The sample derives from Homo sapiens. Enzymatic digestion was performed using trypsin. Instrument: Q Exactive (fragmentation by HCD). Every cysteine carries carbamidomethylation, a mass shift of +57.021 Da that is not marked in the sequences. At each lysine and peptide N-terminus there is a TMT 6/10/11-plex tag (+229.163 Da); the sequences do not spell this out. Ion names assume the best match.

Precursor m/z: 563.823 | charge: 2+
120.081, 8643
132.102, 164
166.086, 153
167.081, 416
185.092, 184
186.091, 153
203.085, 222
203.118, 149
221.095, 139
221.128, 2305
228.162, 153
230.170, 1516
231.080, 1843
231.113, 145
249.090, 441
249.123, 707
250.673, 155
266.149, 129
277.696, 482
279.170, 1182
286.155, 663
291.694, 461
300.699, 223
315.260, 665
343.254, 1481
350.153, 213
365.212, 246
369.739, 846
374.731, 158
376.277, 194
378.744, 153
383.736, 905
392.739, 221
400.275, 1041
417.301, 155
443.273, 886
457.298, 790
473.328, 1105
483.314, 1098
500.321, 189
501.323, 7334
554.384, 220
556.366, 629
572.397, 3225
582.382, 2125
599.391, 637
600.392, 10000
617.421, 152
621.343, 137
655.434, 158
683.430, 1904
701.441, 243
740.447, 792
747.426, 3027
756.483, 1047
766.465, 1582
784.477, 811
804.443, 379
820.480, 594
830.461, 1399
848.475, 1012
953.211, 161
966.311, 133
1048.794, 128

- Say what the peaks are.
  y1 +L 132.102 | y2 +F 279.170 | b1 +I 343.254 | b2 +G 400.275 | b3 +T 501.323 | b4 +V 600.392 | b5 +M(ox) 747.426 | b6 +T 848.475 | b3-18 483.314 | b4-18 582.382 | b5-64 683.430 | b6-64 784.477 | b6-18 830.461 | a1 315.260 | a3 473.328 | a4 572.397 | a6 820.480 | int M(ox)T-28 221.095 | int TF-28 221.128 | int M(ox)T-18 231.080 | int TF-18 231.113 | int M(ox)T 249.090 | int TF 249.123 | F immonium 120.081 | tag ion 230.170

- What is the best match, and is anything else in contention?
  1. IGTVM(ox)TFL (high, 99%)